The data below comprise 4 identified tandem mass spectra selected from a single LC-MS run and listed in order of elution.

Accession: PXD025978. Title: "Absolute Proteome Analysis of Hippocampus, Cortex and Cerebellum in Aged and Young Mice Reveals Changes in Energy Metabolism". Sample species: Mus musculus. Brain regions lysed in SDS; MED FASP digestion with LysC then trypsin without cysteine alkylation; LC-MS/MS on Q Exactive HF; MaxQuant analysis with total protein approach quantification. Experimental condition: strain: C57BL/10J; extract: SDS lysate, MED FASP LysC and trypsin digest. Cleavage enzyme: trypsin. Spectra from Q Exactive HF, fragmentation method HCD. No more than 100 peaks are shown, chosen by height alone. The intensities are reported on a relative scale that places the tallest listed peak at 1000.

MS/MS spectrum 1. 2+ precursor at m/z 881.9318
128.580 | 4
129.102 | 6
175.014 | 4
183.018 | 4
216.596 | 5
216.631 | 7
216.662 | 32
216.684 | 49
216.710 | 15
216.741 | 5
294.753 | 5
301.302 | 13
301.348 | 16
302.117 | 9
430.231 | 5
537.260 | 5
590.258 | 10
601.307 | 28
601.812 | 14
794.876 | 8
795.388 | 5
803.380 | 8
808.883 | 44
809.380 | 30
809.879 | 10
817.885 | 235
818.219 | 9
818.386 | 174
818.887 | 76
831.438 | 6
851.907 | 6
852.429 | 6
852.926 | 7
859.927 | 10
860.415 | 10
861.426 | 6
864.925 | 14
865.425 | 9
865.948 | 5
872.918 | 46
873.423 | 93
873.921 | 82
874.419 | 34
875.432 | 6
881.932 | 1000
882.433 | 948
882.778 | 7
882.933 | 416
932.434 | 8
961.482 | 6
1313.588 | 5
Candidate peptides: {"SMTLEIREGRGCGPEK": "fairly confident"}
Interpreted peaks: 881.932 -> p^2+, 882.433 -> p^2+ iso1, 882.933 -> p^2+ iso2, 873.423 -> p-NH3^2+, 873.921 -> p-NH3^2+ iso1, 872.918 -> p-H2O^2+, 808.883 -> b15^2+, 874.419 -> p-NH3^2+ iso2, 809.380 -> b15^2+ iso1, 601.307 -> y11^2+, 601.812 -> y11^2+ iso1, 590.258 -> y6, 809.879 -> b15^2+ iso2, 302.117 -> b3-H2O, 932.434 -> y9, 803.380 -> y8, 129.102 -> y1-H2O, 831.438 -> b7, 430.231 -> y4

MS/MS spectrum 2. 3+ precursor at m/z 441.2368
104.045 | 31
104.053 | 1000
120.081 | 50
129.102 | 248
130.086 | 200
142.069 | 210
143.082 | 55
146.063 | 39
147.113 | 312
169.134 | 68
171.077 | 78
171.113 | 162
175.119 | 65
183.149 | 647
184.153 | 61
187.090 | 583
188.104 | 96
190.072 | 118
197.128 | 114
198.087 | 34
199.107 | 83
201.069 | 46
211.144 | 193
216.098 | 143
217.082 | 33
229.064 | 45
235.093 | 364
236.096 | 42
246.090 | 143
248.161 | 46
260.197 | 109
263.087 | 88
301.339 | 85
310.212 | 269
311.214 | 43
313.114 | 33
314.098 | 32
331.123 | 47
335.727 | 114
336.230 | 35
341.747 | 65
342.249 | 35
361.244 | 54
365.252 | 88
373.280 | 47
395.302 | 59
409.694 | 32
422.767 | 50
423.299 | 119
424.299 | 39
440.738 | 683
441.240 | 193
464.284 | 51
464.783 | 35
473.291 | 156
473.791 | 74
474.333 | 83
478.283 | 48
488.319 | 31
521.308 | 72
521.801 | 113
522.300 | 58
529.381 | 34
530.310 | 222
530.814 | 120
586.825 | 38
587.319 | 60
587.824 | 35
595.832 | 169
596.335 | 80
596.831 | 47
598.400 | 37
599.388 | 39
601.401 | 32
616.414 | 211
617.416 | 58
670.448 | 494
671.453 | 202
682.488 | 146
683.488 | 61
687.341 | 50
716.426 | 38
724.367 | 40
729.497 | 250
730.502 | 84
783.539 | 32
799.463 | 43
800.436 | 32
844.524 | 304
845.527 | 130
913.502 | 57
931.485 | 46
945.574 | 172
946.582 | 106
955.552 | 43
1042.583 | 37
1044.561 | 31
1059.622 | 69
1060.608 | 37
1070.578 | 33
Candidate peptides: {"MMNTDLSRILK": "confident"}
Interpreted peaks: 104.053 -> immonium M, 235.093 -> a2, 147.113 -> y1, 844.524 -> y7, 729.497 -> y6, 129.102 -> y1-H2O, 530.310 -> y9^2+, 616.414 -> y5, 130.086 -> y1-NH3, 441.240 -> p^3+, 945.574 -> y8, 595.832 -> y10^2+, 473.291 -> y8^2+, 216.098 -> int. NT, 246.090 -> int. MN, 845.527 -> y7 iso1, 530.814 -> y9^2+ iso1, 521.801 -> y9-NH3^2+, 260.197 -> y2, 946.582 -> y8 iso1, 188.104 -> int. NT-CO, 263.087 -> b2, 365.252 -> y6^2+, 730.502 -> y6 iso1, 596.335 -> y10^2+ iso1, 473.791 -> y8^2+ iso1, 521.308 -> y9-H2O^2+, 1059.622 -> y9, 587.319 -> y10-NH3^2+, 522.300 -> y9-NH3^2+ iso1, 617.416 -> y5 iso1, 464.284 -> y8-H2O^2+, 422.767 -> y7^2+, 331.123 -> int. NTD, 373.280 -> y3, 236.096 -> a2 iso1, 599.388 -> y5-NH3, 586.825 -> y10-H2O^2+, 598.400 -> y5-H2O, 1042.583 -> y9-NH3, 587.824 -> y10-NH3^2+ iso1, 464.783 -> y8-H2O^2+ iso1, 529.381 -> y4, 198.087 -> int. NT-H2O, 313.114 -> int. NTD-H2O, 217.082 -> int. TD

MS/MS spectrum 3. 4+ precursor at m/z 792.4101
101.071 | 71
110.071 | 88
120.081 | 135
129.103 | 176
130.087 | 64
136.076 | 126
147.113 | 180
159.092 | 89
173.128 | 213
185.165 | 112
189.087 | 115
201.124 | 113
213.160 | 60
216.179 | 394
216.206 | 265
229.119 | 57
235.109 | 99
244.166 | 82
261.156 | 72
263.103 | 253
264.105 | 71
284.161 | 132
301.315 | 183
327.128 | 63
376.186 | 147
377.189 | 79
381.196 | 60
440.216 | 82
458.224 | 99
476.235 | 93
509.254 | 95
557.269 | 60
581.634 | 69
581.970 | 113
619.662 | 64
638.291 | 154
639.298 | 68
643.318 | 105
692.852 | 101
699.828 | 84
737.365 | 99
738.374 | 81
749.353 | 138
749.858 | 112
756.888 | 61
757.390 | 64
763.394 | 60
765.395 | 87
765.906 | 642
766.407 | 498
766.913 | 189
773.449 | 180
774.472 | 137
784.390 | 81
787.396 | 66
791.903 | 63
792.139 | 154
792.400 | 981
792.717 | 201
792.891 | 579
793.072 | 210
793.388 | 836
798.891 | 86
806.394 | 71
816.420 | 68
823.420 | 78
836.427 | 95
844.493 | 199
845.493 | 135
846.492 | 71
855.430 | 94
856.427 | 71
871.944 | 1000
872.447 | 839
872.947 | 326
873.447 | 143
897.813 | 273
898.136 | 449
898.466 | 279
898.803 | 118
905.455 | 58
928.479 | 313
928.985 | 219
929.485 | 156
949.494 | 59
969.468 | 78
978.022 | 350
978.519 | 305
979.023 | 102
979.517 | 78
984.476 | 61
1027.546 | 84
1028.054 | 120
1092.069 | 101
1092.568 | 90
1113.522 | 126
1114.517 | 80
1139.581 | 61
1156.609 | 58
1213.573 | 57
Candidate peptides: {"TSLSSPPWQEVVLPDPVEETRHHAEVVK": "fairly confident"}
Interpreted peaks: 871.944 -> y15^2+, 872.447 -> y15^2+ iso1, 765.906 -> y13^2+, 766.407 -> y13^2+ iso1, 978.022 -> y17^2+, 872.947 -> y15^2+ iso2, 928.479 -> y16^2+, 978.519 -> y17^2+ iso1, 897.813 -> y23^3+, 928.985 -> y16^2+ iso1, 173.128 -> y3^2+, 766.913 -> y13^2+ iso2, 147.113 -> y1, 129.103 -> y1-H2O, 929.485 -> y16^2+ iso2, 638.291 -> int. PPWQE, 873.447 -> y15^2+ iso3, 284.161 -> b3-H2O, 1113.522 -> b10, 1028.054 -> y18^2+ iso1, 189.087 -> b2, 201.124 -> int. SL, 581.970 -> y15^3+ iso1, 185.165 -> int. VL-CO, 979.023 -> y17^2+ iso2, 1092.069 -> y19^2+, 458.224 -> b5-H2O, 737.365 -> int. PPWQEV, 509.254 -> int. PPWQ, 476.235 -> b5, 1092.568 -> y19^2+ iso1, 159.092 -> immonium W, 110.071 -> immonium H, 1027.546 -> y18^2+, 738.374 -> int. PPWQEV iso1, 1114.517 -> b10 iso1, 979.517 -> y17^2+ iso3, 823.420 -> y14^2+, 101.071 -> immonium Q, 581.634 -> y15^3+, 639.298 -> int. PPWQE iso1, 130.087 -> y1-NH3, 757.390 -> y13-NH3^2+, 984.476 -> b9, 213.160 -> int. VL, 229.119 -> int. EV

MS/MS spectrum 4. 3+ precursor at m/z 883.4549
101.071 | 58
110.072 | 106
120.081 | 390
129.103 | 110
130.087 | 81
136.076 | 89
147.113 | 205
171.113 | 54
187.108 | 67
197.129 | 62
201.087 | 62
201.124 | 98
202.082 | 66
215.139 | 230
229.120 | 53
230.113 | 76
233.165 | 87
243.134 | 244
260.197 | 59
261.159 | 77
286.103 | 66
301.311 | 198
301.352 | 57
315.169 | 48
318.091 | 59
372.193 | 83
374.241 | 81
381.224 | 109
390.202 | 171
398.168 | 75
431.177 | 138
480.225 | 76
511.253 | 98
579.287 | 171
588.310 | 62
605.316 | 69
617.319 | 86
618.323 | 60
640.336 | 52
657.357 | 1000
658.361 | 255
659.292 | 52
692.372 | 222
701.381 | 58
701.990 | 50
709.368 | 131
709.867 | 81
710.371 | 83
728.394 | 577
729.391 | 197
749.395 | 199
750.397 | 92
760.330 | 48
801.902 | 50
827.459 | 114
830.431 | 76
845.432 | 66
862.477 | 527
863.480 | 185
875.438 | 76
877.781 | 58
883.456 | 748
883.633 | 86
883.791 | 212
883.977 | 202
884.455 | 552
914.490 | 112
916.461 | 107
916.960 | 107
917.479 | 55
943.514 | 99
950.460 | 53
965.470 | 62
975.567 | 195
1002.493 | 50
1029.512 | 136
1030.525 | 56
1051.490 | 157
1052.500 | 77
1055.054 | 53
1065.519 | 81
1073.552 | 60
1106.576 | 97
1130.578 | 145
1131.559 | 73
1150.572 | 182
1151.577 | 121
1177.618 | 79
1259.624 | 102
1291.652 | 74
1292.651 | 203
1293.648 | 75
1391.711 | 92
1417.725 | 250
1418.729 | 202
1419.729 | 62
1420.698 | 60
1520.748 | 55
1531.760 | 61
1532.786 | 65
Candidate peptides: {"EIFISNITQANPGIVTCLESHPHK": "confident"}
Interpreted peaks: 883.456 -> p^3+, 120.081 -> immonium F, 1417.725 -> y13, 243.134 -> b2, 215.139 -> a2, 883.791 -> p^3+ iso1, 147.113 -> y1, 1418.729 -> y13 iso1, 1150.572 -> y10, 390.202 -> b3, 1051.490 -> y9, 1029.512 -> b9-NH3, 709.368 -> y13^2+, 1151.577 -> y10 iso1, 129.103 -> y1-H2O, 381.224 -> y3, 916.960 -> y17^2+ iso1, 916.461 -> y17^2+, 110.072 -> immonium H, 710.371 -> y13^2+ iso2, 372.193 -> b3-H2O, 374.241 -> int. IFI, 130.087 -> y1-NH3, 709.867 -> y13^2+ iso1, 1052.500 -> y9 iso1, 605.316 -> y5, 1419.729 -> y13 iso2, 1531.760 -> y14, 1073.552 -> y20^2+, 101.071 -> immonium Q, 877.781 -> p-NH3^3+, 950.460 -> y8, 801.902 -> y15^2+, 315.169 -> int. ISN